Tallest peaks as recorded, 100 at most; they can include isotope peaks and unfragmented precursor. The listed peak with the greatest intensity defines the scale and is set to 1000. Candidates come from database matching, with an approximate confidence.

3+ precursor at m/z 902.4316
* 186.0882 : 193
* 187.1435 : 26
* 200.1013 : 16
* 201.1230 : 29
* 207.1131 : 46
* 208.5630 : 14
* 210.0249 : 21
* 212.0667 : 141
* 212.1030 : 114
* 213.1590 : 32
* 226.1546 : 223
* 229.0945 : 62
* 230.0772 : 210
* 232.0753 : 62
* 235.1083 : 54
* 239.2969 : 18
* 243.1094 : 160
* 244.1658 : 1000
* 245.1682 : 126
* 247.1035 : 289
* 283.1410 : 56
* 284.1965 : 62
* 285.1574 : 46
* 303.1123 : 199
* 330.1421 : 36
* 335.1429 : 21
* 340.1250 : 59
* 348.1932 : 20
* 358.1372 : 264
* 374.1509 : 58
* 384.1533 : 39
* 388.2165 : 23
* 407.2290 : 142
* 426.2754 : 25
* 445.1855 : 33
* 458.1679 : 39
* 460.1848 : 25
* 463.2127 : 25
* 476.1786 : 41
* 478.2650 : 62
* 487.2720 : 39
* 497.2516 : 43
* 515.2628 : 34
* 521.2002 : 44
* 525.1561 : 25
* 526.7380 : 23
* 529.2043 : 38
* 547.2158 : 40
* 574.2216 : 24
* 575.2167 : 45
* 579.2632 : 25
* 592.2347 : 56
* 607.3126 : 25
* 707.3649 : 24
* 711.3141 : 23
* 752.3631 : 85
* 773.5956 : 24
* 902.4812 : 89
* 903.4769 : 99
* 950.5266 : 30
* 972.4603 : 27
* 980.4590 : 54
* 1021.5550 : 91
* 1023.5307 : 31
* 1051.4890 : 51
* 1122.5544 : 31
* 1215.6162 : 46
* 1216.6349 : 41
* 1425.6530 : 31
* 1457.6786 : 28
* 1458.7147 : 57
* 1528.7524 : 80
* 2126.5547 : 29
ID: DGGQYALVAAC(cam)AAGGQGHAMIVEAYPK (confidence 90%)
Mods: carbamidomethylation on C11
Chemical formula: C117H181N33O37S2
Precursor error: -0.3 ppm
Explained intensity: 65%
Source protein: Trifunctional enzyme subunit beta, mitochondrial (Hadhb, Q99JY0)
Protein positions: 449-475
Protein's organism: Mus musculus
Precursor neutral mass: 2704.273 Da
Ions assigned:
  186.09 int GQ
  200.10 int AAG
  207.11 int YA-CO
  212.07 b3-H2O
  213.16 int LV
  226.15 y2-H2O
  230.08 b3
  232.08 int AC(cam)
  235.11 int YA
  243.11 int GGQ
  244.17 y2
  245.17 y2 M+1
  284.20 int ALV
  303.11 int AAC(cam)
  330.14 a4
  340.13 b4-H2O
  348.19 int YAL
  358.14 b4
  374.15 int AAC(cam)A
  407.23 y3
  478.27 y4
  521.20 b5
  574.22 b6-H2O
  575.22 b6-NH3
  592.23 b6
  607.31 y5
  1021.56 y9
  1215.62 y11
  1528.75 y15

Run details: Sample: Mus musculus. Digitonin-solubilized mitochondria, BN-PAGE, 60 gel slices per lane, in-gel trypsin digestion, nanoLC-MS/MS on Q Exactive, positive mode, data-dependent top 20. Recorded for this sample: material: heart mitochondria; extract: digitonin, BN-PAGE gel slices. Proteins were subjected to digestion with trypsin. The measurements were made on Q Exactive. The software merged each recognised isotope cluster into one peak at charge 1.